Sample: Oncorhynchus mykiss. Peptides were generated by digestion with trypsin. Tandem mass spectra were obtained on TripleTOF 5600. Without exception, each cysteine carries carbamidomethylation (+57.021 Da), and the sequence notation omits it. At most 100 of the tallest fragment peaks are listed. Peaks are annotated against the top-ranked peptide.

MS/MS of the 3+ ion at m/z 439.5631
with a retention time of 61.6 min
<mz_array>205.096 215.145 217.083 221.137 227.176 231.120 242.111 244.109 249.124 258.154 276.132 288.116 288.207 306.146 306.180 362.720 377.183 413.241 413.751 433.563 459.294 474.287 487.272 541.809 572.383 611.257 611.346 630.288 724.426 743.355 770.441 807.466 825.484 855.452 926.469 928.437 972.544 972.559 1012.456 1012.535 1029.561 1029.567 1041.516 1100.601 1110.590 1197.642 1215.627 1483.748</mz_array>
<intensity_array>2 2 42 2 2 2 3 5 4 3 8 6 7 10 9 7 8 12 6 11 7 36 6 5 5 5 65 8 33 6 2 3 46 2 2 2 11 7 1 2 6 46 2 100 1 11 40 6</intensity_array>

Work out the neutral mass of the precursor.
1315.667 Da, the result of (m/z minus 1.00728) times 3.

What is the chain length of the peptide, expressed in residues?
Its length is 11 residues.

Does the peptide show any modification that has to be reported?
No, none.

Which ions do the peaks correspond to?
288.207 = y(2); 474.287 = y(3); 611.346 = y(4); 306.180 = y(4) 2+; 724.426 = y(5); 362.720 = y(5) 2+; 825.484 = y(6); 413.241 = y(6) 2+; 972.544 = y(7); 1029.561 = y(8); 1100.601 = y(9); 1215.627 = y(10); 217.083 = b(2); 288.116 = b(3); 807.466 = y(6)-H2O; 1012.535 = y(8)-NH3; 541.809 = y(9)-H2O 2+; 433.563 = precursor-H2O 3+; 205.096 = int. GF; 249.124 = int. FT; 306.146 = int. GFT; 377.183 = int. AGFT

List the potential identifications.
TDAGFTLHWIR
Probability correct: 99%

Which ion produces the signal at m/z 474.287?
At m/z 474.287: y(3), corresponding to the last 3 residues (WIR), charge 1+.